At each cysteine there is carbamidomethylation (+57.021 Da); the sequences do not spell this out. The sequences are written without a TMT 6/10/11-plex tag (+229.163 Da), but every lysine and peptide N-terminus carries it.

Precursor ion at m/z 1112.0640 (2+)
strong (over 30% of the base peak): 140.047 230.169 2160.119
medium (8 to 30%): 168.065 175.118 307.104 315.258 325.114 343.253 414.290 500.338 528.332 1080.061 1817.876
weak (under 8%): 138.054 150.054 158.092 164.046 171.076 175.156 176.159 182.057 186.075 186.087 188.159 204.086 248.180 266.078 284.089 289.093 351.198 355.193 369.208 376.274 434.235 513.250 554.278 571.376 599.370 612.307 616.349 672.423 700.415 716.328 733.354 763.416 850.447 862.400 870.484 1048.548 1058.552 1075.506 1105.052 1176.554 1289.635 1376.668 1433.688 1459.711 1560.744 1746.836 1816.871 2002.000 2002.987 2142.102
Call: IANATM(ox)SITNVENANASTR, probability 99%
Mods: oxidation on M6; Molecular formula: C87[13C]4H156N27[15N]O34S; Calculated monoisotopic mass: 2222.1164 Da; Error: -1.3 ppm; Explained intensity: 37%; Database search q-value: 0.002; Protein match: Band 7 domain-containing protein (NEMVEDRAFT_v1g164373, A7RZ15); Organism: Nematostella vectensis; Order not shown by the fragments: N10-V11, N13-N15, A16-T18
Peak labels: whole tag (230.169), b1 (343.253), parent-64^2+ (1080.061), a1 (315.258), b2 (414.290), b3 (528.332), y1 (175.118), a3 (500.338), b4 (599.370), b5 (700.415), y7 (733.354), y11 (1176.554), a4 (571.376), y13 (1376.668), y10 (1075.506), y7-17 (716.328), y8 (862.400), y14-64 (1459.711), y1-17 (158.092), y18-64 (1816.871), y15-64 (1560.744), y12 (1289.635), b7-64 (870.484), a5 (672.423), y4 (434.235)

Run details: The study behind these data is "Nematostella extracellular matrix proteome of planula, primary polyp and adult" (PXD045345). Species sampled: Nematostella vectensis. Proteolysis: trypsin. Acquisition was done on Q Exactive.